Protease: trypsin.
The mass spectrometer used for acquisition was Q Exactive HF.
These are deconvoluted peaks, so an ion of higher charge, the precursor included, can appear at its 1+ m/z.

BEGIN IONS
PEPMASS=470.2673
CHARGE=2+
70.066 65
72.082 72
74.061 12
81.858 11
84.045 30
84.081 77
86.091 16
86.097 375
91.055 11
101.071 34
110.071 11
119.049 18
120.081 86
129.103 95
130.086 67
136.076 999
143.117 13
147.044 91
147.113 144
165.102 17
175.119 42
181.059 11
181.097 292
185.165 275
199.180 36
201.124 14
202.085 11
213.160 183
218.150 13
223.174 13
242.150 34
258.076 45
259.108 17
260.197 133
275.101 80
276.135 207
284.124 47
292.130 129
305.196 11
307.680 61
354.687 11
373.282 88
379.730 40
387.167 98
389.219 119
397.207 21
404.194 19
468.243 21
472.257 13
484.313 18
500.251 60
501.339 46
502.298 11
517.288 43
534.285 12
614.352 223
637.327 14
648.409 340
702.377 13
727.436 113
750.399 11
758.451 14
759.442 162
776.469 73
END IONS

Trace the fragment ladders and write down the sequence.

The 2+ precursor ion, m/z 470.2673, has neutral mass 938.520 Da.

y series | from C-terminus | start H2O + H+ (19.018):
y1 147.113: +128.095 = K
y2 260.197: +113.084 = L/I
y3 373.282: +113.085 = L/I
y4 501.339: +128.057 = Q
y5 648.409: +147.070 = F
y6 776.469: +128.060 = Q
Subtracting the last y ion from MH+: 163.06 = Y

The match is the peptide YQFQILK. Its calculated mass is 938.523 Da. Telling L from I takes more than these masses.

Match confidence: 99%
Peak assignments: 136.076 imm. Y; 86.097 imm. L/I; 648.409 y5; 276.135 internal QF; 759.442 y6-NH3; 147.113 y1; 260.197 y2; 292.130 b2; 389.219 internal FQI; 129.103 y1-H2O; 373.282 y3; 120.081 imm. F; 275.101 b2-NH3; 84.081 imm. K-NH3; 776.469 y6; 130.086 y1-NH3; 501.339 y4; 101.071 imm. Q; 242.150 internal QI; 84.045 imm. Q-NH3; 404.194 internal QFQ; 484.313 y4-NH3